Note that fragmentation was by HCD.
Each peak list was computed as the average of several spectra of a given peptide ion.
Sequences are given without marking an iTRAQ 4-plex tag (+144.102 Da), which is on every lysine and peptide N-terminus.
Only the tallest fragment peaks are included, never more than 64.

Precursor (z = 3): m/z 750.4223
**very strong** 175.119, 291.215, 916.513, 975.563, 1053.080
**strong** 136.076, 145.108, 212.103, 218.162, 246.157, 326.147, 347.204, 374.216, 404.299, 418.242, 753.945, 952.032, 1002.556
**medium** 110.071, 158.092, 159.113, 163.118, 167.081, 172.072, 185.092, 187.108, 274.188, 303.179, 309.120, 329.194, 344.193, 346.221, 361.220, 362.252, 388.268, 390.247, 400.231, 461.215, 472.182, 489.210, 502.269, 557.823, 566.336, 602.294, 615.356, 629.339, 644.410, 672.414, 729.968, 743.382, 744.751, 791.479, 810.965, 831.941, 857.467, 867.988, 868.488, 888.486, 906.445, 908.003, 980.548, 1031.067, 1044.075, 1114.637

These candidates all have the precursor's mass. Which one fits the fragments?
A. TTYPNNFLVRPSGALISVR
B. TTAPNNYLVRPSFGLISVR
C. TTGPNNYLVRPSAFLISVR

The answer is B, TTAPNNYLVRPSFGLISVR.

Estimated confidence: high
Identified fragments: y16++ at 916.513 | y1 at 175.119 | y9 at 975.563 | a1 at 218.162 | y18++ at 1002.556 | intact tag at 145.108 | Imm-Y at 136.076 | b3 at 418.242 | b1 at 246.157 | int PNN at 326.147 | y17++ at 952.032 | y13++ at 753.945 | int PN at 212.103 | b2 at 347.204 | y14++ at 810.965 | b6 at 743.382 | y1-NH3 at 158.092 | b3-H2O at 400.231 | int PNNY at 489.210 | a3 at 390.247 | y10-NH3 at 1114.637 | b2-H2O at 329.194 | int PS at 185.092 | int SV-CO at 159.113 | b14++ at 831.941 | int SV at 187.108 | b5 at 629.339 | y15++ iso1 at 868.488 | y3 at 361.220 | y3-NH3 at 344.193 | y16-NH3++ at 908.003 | y2 at 274.188 | int PSFGL at 502.269 | b7 at 906.445 | y15++ at 867.988 | y6 at 644.410 | int PNNYL at 602.294 | precursor-NH3+++ at 744.751 | y10++ at 566.336 | int PS-H2O at 167.081 | y12++ at 672.414 | b15++ at 888.486 | int PSFGLI at 615.356 | y10-NH3++ at 557.823 | y7 at 791.479